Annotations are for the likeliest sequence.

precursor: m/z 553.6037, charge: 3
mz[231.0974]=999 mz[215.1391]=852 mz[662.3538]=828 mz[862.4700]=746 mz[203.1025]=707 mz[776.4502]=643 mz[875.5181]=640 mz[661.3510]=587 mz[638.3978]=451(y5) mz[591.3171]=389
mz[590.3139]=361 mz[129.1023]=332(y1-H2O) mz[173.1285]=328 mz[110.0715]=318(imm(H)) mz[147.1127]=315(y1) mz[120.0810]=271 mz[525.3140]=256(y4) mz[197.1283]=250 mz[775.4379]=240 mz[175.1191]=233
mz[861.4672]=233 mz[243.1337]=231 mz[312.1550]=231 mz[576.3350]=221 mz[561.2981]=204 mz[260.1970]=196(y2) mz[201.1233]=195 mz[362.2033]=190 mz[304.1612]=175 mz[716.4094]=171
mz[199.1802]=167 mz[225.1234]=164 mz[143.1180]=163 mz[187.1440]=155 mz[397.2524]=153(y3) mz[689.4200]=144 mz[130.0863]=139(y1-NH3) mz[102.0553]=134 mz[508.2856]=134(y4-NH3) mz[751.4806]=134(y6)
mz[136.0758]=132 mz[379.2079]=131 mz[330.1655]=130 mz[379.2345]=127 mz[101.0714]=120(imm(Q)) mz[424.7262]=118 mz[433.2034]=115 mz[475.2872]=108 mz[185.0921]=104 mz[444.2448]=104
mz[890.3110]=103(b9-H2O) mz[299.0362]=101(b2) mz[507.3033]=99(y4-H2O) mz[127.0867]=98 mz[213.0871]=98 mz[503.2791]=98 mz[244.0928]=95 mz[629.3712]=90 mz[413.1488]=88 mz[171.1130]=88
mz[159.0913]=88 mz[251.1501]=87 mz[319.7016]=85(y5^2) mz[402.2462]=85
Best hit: C[Trioxidation]M[Oxidation]VHSAGGTLIQHLK
Confidence: strong
Mods: trioxidation on C1 and oxidation on M2 | Mass error: -1.4 ppm | Explained intensity: 19% | Backbone bonds with an ion: 7 of 14 | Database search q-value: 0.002 | Organism: Mus musculus | Observed mass: 1657.789 Da

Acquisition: Organism(s): Mus musculus. Experimental condition: strain: T. gondii ME49 expressing GFP and luciferase; material: bone marrow-derived dendritic cells; treatment: Toxoplasma gondii infection; time: 2 h post-infection. Proteins were subjected to digestion with trypsin. Fragmentation was carried out by HCD, with Q Exactive HF as the instrument.